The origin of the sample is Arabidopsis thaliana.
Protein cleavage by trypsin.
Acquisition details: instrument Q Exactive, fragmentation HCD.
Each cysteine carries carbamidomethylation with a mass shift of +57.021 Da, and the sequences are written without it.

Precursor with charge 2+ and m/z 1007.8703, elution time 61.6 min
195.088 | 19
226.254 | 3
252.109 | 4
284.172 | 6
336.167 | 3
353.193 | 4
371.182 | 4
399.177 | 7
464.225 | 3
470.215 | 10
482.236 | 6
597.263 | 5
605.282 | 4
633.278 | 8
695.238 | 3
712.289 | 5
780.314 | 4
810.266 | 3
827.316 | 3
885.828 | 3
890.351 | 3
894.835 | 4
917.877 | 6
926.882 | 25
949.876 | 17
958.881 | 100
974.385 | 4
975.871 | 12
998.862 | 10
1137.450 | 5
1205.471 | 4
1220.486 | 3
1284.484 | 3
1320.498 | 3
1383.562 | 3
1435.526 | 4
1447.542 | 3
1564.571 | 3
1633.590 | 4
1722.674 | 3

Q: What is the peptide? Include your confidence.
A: HGGFAYM(+15.99)YFDDDES(+79.97)HK, 0.99

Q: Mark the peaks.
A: 195.088 -> b2, 252.109 -> b3, 284.172 -> y2, 353.193 -> y3-H3PO4, 371.182 -> a4, 399.177 -> b4, 470.215 -> b5, 482.236 -> y4-H3PO4, 597.263 -> y5-H3PO4, 605.282 -> a6, 633.278 -> b6, 695.238 -> y5, 712.289 -> y6-H3PO4, 780.314 -> b7, 810.266 -> y6, 827.316 -> y7-H3PO4, 885.828 -> b15-H3PO4 2+, 890.351 -> y15-H3PO4 2+, 958.881 -> precursor-H3PO4 2+, 974.385 -> y8-H3PO4, 975.871 -> precursor-CH4SO 2+, 998.862 -> precursor-H2O 2+, 1137.450 -> y9-H3PO4, 1205.471 -> b10, 1284.484 -> y10-H3PO4, 1320.498 -> b11, 1435.526 -> b12, 1447.542 -> y11-H3PO4, 1564.571 -> b13, 1633.590 -> b14-H3PO4, 1722.674 -> y14-H3PO4

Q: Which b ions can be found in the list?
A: b2, b3, b4, b5, b6, b7, b10, b11, b12 and b13.